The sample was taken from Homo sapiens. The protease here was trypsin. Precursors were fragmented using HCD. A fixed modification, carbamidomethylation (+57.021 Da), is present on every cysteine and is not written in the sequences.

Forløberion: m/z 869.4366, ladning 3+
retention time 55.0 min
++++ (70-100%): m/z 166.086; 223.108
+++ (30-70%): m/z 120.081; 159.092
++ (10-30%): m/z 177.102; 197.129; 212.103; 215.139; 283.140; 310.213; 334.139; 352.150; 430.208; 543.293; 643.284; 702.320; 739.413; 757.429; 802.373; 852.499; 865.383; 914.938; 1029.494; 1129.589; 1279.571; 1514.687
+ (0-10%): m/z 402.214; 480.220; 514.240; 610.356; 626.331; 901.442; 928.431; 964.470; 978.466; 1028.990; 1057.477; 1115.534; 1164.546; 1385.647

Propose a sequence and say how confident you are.
#1 ITIPNAFIGSDVVDWLYHNVEGF - 0.99

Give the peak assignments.
F immonium = 120.081 | W immonium = 159.092 | y1 = 166.086 | b2-H2O = 197.129 | internal-PN = 212.103 | b2 = 215.139 | y2 = 223.108 | internal-PNA = 283.140 | b3-H2O = 310.213 | y3-H2O = 334.139 | y3 = 352.150 | internal-PNAF = 430.208 | internal-HNVE = 480.220 | internal-YHNV = 514.240 | internal-PNAFI = 543.293 | b6 = 610.356 | y6 = 702.320 | b7-H2O = 739.413 | b7 = 757.429 | b8-H2O = 852.499 | y7 = 865.383 | y8 = 978.466 | b11 = 1129.589 | y9 = 1164.546 | y10 = 1279.571

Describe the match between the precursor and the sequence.
Using the theoretical m/z of 869.4357, one obtains an error of +1.0 ppm.

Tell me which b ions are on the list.
b2, b6, b7 and b11.

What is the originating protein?
Segment polarity protein dishevelled homolog DVL-3 (DVL3, Q92997), residues 436 to 458.

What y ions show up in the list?
y1, y2, y3, y6, y7, y8, y9 and y10.